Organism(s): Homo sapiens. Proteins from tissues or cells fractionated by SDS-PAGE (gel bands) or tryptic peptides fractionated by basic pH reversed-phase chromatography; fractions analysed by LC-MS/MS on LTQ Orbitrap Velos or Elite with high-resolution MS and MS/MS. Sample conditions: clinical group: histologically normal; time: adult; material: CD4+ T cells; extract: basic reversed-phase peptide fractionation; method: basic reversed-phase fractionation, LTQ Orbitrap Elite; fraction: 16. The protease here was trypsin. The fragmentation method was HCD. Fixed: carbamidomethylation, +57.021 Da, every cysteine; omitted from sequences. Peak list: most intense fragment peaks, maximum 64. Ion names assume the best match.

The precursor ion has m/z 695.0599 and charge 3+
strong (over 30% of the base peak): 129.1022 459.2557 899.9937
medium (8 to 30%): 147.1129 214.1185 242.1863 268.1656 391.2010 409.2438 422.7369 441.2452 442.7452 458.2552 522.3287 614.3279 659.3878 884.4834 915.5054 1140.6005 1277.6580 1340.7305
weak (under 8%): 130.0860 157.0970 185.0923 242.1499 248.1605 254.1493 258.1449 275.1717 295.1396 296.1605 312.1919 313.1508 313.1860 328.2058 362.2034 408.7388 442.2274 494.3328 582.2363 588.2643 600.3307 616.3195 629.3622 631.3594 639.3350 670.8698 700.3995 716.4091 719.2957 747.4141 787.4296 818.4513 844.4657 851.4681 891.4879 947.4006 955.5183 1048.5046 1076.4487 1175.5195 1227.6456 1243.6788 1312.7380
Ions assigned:
147.1129 y1 +K
275.1717 y2 +Q
362.2034 y3 +S
459.2557 y4 +P
629.3622 y6 +GL
700.3995 y7 +A
787.4296 y8 +S
884.4834 y9 +P
442.7452 y9(2+)
955.5183 y10 +A
1140.6005 y12 +GQ
1277.6580 y13 +H
639.3350 y13(2+)
851.4681 y17(2+)
899.9937 y18(2+) +P
600.3307 y18(3+)
157.0970 b1 +[+43.0058]-L
130.0860 y1-17
258.1449 y2-17
441.2452 y4-18
442.2274 y4-17
891.4879 y18-17(2+)
268.1656 b2-17
747.4141 b15-18(2+)
129.1022 a1
185.0923 int(PS)
242.1499 int(AGL)
295.1396 int(PSQ-18)
296.1605 int(PPT)
312.1919 int(PTL)
313.1508 int(PSQ)
409.2438 int(PPTL)
522.3287 int(PPTLI)
659.3878 int(PPTLIH)
Possible peptides: {"[+43.0058]-LKPPTLIHGQAPSAGLPSQK": "confident"}
Mods: carbamylation on the N-terminus
Calculated mass: 2082.1586 Da
Species: Homo sapiens
Neutral mass: 2082.158 Da
Residues the ladder does not order: P4-I7, G9-Q10, G15-L16